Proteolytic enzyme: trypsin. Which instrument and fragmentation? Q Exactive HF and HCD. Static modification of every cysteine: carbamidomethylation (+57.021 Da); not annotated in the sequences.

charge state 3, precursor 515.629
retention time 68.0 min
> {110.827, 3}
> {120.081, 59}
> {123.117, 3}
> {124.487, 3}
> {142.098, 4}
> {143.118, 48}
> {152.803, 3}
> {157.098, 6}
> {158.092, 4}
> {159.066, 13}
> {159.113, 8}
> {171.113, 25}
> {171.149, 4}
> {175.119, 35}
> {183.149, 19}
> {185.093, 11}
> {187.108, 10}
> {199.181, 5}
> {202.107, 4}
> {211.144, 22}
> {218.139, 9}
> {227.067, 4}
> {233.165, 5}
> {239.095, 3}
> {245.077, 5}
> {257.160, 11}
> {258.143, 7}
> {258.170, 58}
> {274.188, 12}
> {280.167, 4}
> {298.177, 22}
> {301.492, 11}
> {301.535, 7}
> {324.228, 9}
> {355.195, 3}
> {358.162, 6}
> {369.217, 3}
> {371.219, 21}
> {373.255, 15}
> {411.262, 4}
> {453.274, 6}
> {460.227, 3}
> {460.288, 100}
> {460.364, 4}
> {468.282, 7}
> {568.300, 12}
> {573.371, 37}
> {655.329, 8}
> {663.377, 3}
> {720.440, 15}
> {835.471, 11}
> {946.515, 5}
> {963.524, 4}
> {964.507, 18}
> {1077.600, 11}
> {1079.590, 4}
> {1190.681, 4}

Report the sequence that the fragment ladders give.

The precursor m/z of 515.629 at charge 3+ translates to a neutral mass of 1543.865 Da.

The y series is read from the C-terminus and starts from water plus a proton (19.018):
y1 175.119: +156.101 = R
y2 274.188: +99.069 = V
y3 373.255: +99.067 = V
y4 460.288: +87.033 = S
y5 573.371: +113.083 = L/I
y6 720.440: +147.069 = F
y7 835.471: +115.031 = a gap consistent with D
y8 964.507: +129.036 = E
y9 1077.600: +113.093 = L/I
y10 1190.681: +113.081 = L/I
Delta (MH+ - last y): 354.19 = a stretch that the mass alone does not identify

Beginning at a proton (1.007), read the b ions from the N-terminus:
b2 171.113: +170.106 = a gap that fits A + V, or G + L/I (order open)
b3 258.143: +87.030 = S
b4 355.195: +97.052 = P
b5 468.282: +113.087 = L/I

So far the sequence reads [gap 170.106]SPLLE[gap 115.031]FLSVVR, with masses in place of the unread parts. L stands for leucine or isoleucine, which have the same mass.

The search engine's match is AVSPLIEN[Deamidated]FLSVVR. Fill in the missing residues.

170.106 = AV (calculated 170.106)
115.031 = N[Deamidated] (calculated 115.027)
The whole peptide comes to 1543.861 Da, against 1543.865 measured.

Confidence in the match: 0.99
Assigned peaks: [(120.081, "imm(F)"), (143.118, "a2"), (157.098, "int SP-CO"), (158.092, "y1-NH3"), (159.113, "int VS-CO"), (171.113, "b2"), (175.119, "y1"), (183.149, "int PL-CO"), (185.093, "int SP"), (187.108, "int VS"), (211.144, "int PL"), (227.067, "int EN[Deamidated]-H2O"), (245.077, "int EN[Deamidated]"), (257.160, "y2-NH3"), (258.143, "b3"), (274.188, "y2"), (280.167, "int SPL-H2O"), (298.177, "int SPL"), (324.228, "int PLI"), (355.195, "b4"), (358.162, "int IEN[Deamidated]"), (373.255, "y3"), (411.262, "int SPLI"), (453.274, "int PLIE"), (460.288, "y4"), (468.282, "b5"), (568.300, "int PLIEN[Deamidated]"), (573.371, "y5"), (720.440, "y6"), (835.471, "y7"), (964.507, "y8"), (1077.600, "y9"), (1190.681, "y10")]